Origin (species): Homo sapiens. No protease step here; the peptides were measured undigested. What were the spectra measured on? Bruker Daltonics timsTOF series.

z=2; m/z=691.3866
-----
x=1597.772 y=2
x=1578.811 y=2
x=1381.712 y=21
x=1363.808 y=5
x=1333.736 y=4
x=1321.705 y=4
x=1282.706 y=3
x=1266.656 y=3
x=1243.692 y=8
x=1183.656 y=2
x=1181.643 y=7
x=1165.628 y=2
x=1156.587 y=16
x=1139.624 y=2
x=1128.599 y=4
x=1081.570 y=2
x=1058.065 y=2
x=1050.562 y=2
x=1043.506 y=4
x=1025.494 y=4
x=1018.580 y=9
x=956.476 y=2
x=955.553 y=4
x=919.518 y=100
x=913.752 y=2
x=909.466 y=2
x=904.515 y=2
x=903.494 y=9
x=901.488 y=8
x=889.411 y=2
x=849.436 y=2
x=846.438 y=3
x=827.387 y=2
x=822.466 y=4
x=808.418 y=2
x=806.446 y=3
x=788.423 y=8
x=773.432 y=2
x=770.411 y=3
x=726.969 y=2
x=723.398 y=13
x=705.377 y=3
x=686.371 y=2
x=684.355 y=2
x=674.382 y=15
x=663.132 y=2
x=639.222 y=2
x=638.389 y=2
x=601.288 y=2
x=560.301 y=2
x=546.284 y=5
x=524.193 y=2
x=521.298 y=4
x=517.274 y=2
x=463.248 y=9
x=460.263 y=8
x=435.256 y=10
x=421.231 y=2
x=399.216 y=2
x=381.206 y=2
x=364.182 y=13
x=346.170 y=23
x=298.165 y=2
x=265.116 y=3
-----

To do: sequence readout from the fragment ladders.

The precursor ion at m/z 691.3866 carries charge 2+, so its neutral mass is 1380.759 Da.

y series, C-terminal end first, starting from the mass of water plus a proton (19.018):
y ion 521.298: +502.280 = a gap of unknown composition
y ion 723.398: +202.100 = a mass that would fit T + T
y ion 822.466: +99.068 = V
y ion 919.518: +97.052 = P
y ion 1018.580: +99.062 = V
y ion 1181.643: +163.063 = Y
y ion 1282.706: +101.063 = T
From the final y ion to the whole peptide (MH+): 99.06 = V

b-ion ladder, read starting at the N-terminus, from a single proton (1.007):
b ion 364.182: +363.175 = a gap of unknown composition
b ion 463.248: +99.066 = V
b ion 560.301: +97.053 = P

Combined: VTYVPV[202.100][502.280]. These steps give only the mass of each gap.

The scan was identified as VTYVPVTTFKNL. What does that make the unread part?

202.100: TT, 202.095 by calculation
502.280: FKNL, 502.290 by calculation
Its calculated mass is 1380.765 Da, and the precursor gives 1380.759.

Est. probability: 99%
Fragment ions: y8 = 919.518, b3-H2O = 346.170, int PVTTFK = 674.382, b3 = 364.182, y6 = 723.398, a4 = 435.256, b4 = 463.248, y9 = 1018.580, y8(2+) = 460.263, y8-H2O = 901.488, y10 = 1181.643, int PVTTF = 546.284, y4 = 521.298, y7 = 822.466, y11 = 1282.706, y6-H2O = 705.377, int TY = 265.116, int PVTT = 399.216, b5 = 560.301